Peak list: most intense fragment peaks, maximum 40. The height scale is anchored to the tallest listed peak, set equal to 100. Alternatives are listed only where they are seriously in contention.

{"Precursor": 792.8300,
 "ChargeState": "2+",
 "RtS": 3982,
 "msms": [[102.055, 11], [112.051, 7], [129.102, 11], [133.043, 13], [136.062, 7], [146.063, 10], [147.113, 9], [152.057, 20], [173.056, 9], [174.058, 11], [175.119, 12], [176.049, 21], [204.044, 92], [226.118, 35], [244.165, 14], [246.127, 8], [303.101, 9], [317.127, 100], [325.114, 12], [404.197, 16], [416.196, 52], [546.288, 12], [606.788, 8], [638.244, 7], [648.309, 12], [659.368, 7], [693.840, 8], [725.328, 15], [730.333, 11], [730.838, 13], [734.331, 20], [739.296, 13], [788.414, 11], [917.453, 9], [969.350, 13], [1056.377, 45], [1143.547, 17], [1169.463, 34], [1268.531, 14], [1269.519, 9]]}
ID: (+43.01)-C(+57.02)IVLSDDTC(+57.02)SDEK [near certain]
Modifications: carbamylation on the N-terminus, carbamidomethylation on C1 and carbamidomethylation on C9; Elemental formula: C61H101N17O28S2; Calculated monoisotopic mass: 1583.6443 Da; Bonds covered: 8 of 12; Protein match: Transitional endoplasmic reticulum ATPase (VCP, P55072); Organism: Homo sapiens; Observed mass: 1583.645 Da; Stretches of unproven order: C9-E12
Peak assignments: 147.113 = y1 +K, 638.244 = y5, 739.296 = y6 +T, 969.350 = y8 +DD, 1056.377 = y9 +S, 1169.463 = y10 +L, 1268.531 = y11 +V, 204.044 = b1 +(+43.01)-C(+57.02), 317.127 = b2 +I, 416.196 = b3 +V, 129.102 = y1-H2O, 176.049 = a1, 102.055 = immonium E, 133.043 = immonium C(cam)

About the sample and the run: Sample source (organism): Homo sapiens. Sample details: method: Q Exactive. Fragmentation mode: HCD.